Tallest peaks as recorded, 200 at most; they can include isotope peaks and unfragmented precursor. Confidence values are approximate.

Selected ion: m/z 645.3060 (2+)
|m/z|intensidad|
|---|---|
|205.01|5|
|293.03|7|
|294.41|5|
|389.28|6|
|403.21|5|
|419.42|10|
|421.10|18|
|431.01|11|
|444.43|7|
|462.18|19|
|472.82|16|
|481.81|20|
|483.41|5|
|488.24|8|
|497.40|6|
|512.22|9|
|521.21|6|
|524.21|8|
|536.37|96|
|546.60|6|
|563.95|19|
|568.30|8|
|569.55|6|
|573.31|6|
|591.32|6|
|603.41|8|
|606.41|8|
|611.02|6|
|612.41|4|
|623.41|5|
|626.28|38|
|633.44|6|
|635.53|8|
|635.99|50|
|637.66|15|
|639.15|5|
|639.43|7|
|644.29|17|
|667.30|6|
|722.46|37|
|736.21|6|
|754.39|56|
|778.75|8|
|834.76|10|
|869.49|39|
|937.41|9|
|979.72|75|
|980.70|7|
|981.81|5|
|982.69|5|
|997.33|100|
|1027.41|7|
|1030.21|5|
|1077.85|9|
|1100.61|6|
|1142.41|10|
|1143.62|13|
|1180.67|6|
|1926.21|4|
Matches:
1. YEQFADFNKK (confidence 0.99)
PTMs: none
Precursor mass error: -8.8 ppm
Backbone bonds with an ion: 8 of 9
From protein: Acyl-CoA dehydrogenase (acdA2, A0A975BLY8)
Location: 27-36
Measured neutral mass: 1288.597 Da
Stretches of unproven order: N8-K9
Interpreted peaks: b2 (293.03), y3 (389.28), b3-H2O (403.21), b3 (421.10), y4 (536.37), y9²⁺ (563.95), b4 (568.30), y5-H2O (633.44), p-H2O²⁺ (635.99), b5 (639.43), y6 (722.46), b6-H2O (736.21), b6 (754.39), y7 (869.49), y8 or b8-H2O (997.33), b9 (1143.62)

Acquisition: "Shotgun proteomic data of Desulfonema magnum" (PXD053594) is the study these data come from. Origin (species): Desulfonema magnum str. Montpellier. Sample details: material: cells; medium: butyrate; extract: whole-cell lysate, in-solution tryptic digest (shotgun). The peptides come from proteins digested with trypsin. Note that the instrument was Bruker Daltonics amaZon series. The fragment scans are low resolution (about ±0.5 m/z).